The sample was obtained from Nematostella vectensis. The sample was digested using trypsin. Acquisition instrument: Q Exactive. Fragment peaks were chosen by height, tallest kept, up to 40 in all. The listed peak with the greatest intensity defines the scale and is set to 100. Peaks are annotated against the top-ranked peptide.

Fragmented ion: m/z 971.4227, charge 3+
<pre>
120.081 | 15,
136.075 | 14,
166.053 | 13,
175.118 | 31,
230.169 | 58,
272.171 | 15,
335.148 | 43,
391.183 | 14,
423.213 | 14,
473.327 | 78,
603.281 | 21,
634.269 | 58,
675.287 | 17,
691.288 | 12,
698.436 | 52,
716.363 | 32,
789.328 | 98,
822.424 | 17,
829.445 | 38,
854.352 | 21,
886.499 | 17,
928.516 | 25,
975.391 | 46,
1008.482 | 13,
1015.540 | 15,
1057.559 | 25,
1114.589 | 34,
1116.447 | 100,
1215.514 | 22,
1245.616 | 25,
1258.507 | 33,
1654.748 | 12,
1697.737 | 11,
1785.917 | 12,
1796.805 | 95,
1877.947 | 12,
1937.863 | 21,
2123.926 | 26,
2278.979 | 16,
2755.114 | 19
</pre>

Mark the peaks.
y(1) +R = 175.118, y(2) +C[Carbamidomethyl] = 335.148, y(5) +PNE = 675.287, y(6) +N = 789.328, y(8) +AD = 975.391, y(11) +PAD = 1258.507, y(14) +PWR = 1697.737, y(15) +V = 1796.805, y(19) = 2278.979, b(3) +[TMT6plex]-C[Carbamidomethyl]Q[Deamidated]D = 634.269, b(4) +G = 691.288, b(5) +Y = 854.352, b(7) +FD = 1116.447, b(8) +V = 1215.514, b(11) +PWR = 1654.748, b(14) +PAD = 1937.863, b(16) +AD = 2123.926, imm F = 120.081, imm Y = 136.075, intact tag = 230.169

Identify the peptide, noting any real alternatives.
{"[TMT6plex]-C[Carbamidomethyl]Q[Deamidated]DGYFDVPWRPADADNPNEC[Carbamidomethyl]R": "almost certain, 98%"}

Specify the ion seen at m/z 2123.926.
The ion b(16) gives the peak at m/z 2123.926; it corresponds to the first 16 residues (CQDGYFDVPWRPADAD), charge 1+.

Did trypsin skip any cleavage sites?
No site was missed.

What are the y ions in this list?
y1, y2, y5, y6, y8, y11, y14, y15 and y19.

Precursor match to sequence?
Theory gives m/z 971.4237; the error is then -1.0 ppm.